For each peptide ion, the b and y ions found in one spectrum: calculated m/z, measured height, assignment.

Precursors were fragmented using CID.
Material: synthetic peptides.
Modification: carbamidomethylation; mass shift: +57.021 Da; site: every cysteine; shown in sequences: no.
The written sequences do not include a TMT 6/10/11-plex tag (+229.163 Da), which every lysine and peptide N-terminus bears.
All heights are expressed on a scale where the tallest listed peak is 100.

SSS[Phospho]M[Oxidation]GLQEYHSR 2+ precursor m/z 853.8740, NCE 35
262.151 10 y2
317.202 18 b1
399.210 27 y3
404.234 16 b2
410.191 2 y6^2
466.733 2 y7^2
495.244 2 y8^2
562.273 100 y4
568.761 4 y9^2
571.233 8 b3
652.260 5 y10^2
691.316 42 y5
695.776 11 y11^2
718.268 17 b4
723.302 6 b10^2
775.289 62 b5
819.374 56 y6
888.374 24 b6
932.458 15 y7
989.480 47 y8
1016.432 27 b7
1136.515 60 y9
1145.475 44 b8
1303.514 6 y10
1308.538 25 b9
1390.546 6 y11
1445.597 14 b10
1532.629 5 b11

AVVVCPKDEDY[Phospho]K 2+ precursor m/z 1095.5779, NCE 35
376.276 18 y1
400.276 35 b2
499.344 35 b3
598.413 57 b4
606.881 2 b7^2
619.305 59 y2
664.394 14 b8^2
668.333 13 y6^2
716.860 9 y7^2
728.915 3 b9^2
734.332 18 y3
758.443 58 b5
786.429 26 b10^2
796.875 9 y8^2
846.409 29 y9^2
855.496 6 b6
863.375 15 y4
895.944 19 y10^2
907.944 4 b11^2
945.478 45 y11^2
978.402 28 y5
1212.754 24 b7
1327.781 100 b8
1335.660 30 y6
1432.713 64 y7
1456.823 16 b9
1571.850 80 b10
1592.743 17 y8
1691.812 23 y9
1790.880 17 y10
1814.880 5 b11
1889.948 5 y11

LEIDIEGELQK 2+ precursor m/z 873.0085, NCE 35
343.254 55 b1
402.245 5 y5^2
472.297 42 b2
523.308 1 y7^2
580.822 1 y8^2
585.381 25 b3
617.418 14 y3
700.408 100 b4
701.885 34 y10^2
746.461 5 y4
813.492 2 b5
1045.609 78 y7
1128.599 13 b8
1160.636 33 y8
1273.720 29 y9
1402.763 19 y10

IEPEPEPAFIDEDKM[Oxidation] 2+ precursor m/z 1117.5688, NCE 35
343.254 10 b1
472.297 100 b2
523.311 26 y2
569.350 5 b3
638.338 8 y3
655.829 5 y9^2
698.392 77 b4
767.381 26 y4
768.876 17 y11^2
795.445 6 b5
833.398 2 y12^2
882.408 23 y5
924.488 63 b6
946.445 4 y14^2
995.492 14 y6
1021.540 21 b7
1035.046 60 b14^2
1092.578 12 b8
1142.560 8 y7
1213.597 3 y8
1239.646 8 b9
1310.650 38 y9
1352.730 13 b10
1439.693 2 y10
1467.757 47 b11
1536.745 35 y11
1596.799 9 b12
1665.788 1 y12
1711.826 49 b13
1762.841 40 y13
1891.883 3 y14

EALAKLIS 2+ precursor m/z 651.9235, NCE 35
359.213 8 b1
430.250 7 b2
472.821 4 y7^2
486.318 41 b5^2
543.334 97 b3
599.402 100 b7^2
614.371 6 b4
689.476 5 y4
760.513 8 y5
873.597 6 y6
944.634 9 y7

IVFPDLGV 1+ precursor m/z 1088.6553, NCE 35
343.254 33 b1
442.323 71 b2
500.271 17 y5
589.391 100 b3
647.340 12 y6
686.444 4 b4
746.408 3 y7
801.471 84 b5
914.555 30 b6
971.576 12 b7

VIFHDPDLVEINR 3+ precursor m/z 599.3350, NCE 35
289.162 2 y2
329.239 3 b1
363.729 21 b4^2
402.246 8 y3
421.242 100 b5^2
442.323 12 b2
469.768 6 b6^2
478.264 29 y8^2
527.282 29 b7^2
531.289 32 y4
535.777 7 y9^2
583.824 24 b8^2
589.391 32 b3
630.357 25 y5
633.358 11 b9^2
697.880 15 b10^2
726.450 12 b4
743.441 21 y6
754.422 4 b11^2
811.443 4 b12^2
841.477 33 b5
858.468 6 y7
938.530 2 b6
955.521 74 y8
1053.557 1 b7
1070.548 8 y9

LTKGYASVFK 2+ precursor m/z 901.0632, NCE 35
343.254 4 b1
376.276 100 y1
444.302 2 b2
472.276 2 y6^2
511.326 2 b5^2
523.344 13 y2
546.845 2 b6^2
590.361 5 b7^2
622.413 5 y3
639.895 6 b8^2
679.416 4 y8^2
709.445 10 y4
713.429 8 b9^2
729.940 23 y9^2
780.482 10 y5
801.560 33 b3
858.581 13 b4
943.545 5 y6
1000.567 17 y7
1021.645 7 b5
1092.682 7 b6
1179.714 7 b7
1278.782 8 b8
1357.824 4 y8
1425.851 9 b9
1458.872 7 y9

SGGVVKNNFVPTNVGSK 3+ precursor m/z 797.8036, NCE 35
376.276 2 y1
463.308 2 y2
466.274 2 y7^2
493.824 2 b6^2
520.329 10 y3
530.314 2 b4
550.845 3 b7^2
607.867 13 b8^2
619.398 4 y4
629.382 2 b5
681.401 52 b9^2
730.935 100 b10^2
733.441 4 y5
829.985 1 b12^2
834.488 2 y6
882.014 3 y12^2
887.007 3 b13^2
931.541 59 y7
936.541 4 b14^2
965.052 1 b15^2
1009.594 2 y15^2
1030.609 6 y8
1038.104 1 y16^2
1177.678 2 y9
1361.794 1 b9
1460.863 5 b10

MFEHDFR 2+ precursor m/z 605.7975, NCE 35
175.119 1 y1
322.187 76 y2
361.211 2 b1
445.207 3 b5^2
508.279 2 b2
518.742 2 b6^2
574.273 7 y4
637.322 6 b3
774.381 2 b4
850.384 2 y6
889.408 100 b5
1036.476 2 b6

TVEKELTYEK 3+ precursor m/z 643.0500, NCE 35
188.642 1 y1^2
331.218 12 b1
376.276 35 y1
430.286 9 b2
458.797 20 b4^2
505.318 27 y2
506.282 4 y6^2
523.318 100 b5^2
559.329 26 b3
579.860 86 b6^2
630.384 30 b7^2
668.382 44 y3
684.911 59 y7^2
711.916 20 b8^2
749.432 25 y8^2
769.429 56 y4
776.437 60 b9^2
798.966 59 y9^2
882.513 34 y5
916.587 1 b4
1011.556 10 y6
1045.629 4 b5
1158.714 3 b6
1259.761 2 b7
1422.824 1 b8
1551.867 1 b9

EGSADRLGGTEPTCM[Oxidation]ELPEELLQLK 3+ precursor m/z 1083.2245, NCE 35
359.213 6 b1
376.276 18 y1
489.360 12 y2
599.866 6 y8^2
617.418 18 y3
651.828 18 b11^2
689.330 35 b5
730.502 24 y4
830.894 6 b14^2
843.586 18 y5
904.411 6 b15^2
968.933 29 b16^2
972.629 18 y6
973.512 12 y14^2
1015.537 6 b8
1025.475 88 b17^2
1038.034 12 y15^2
1138.522 12 b19^2
1198.724 100 y8
1203.044 24 b20^2
1259.586 24 b21^2
1280.172 41 y20^2
1302.649 18 b11
1311.808 18 y9
1316.128 12 b22^2
1380.157 12 b23^2
1436.699 18 b24^2
1445.230 12 y24^2
1500.749 12 b13
1946.018 6 y14

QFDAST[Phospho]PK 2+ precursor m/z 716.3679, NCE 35
358.229 3 b1
376.276 5 y1
473.328 100 y2
505.297 2 b2
620.324 23 b3
654.343 1 y3
691.361 6 b4
778.393 2 b5
812.412 8 y5
927.439 1 y6
959.407 2 b6
1074.507 2 y7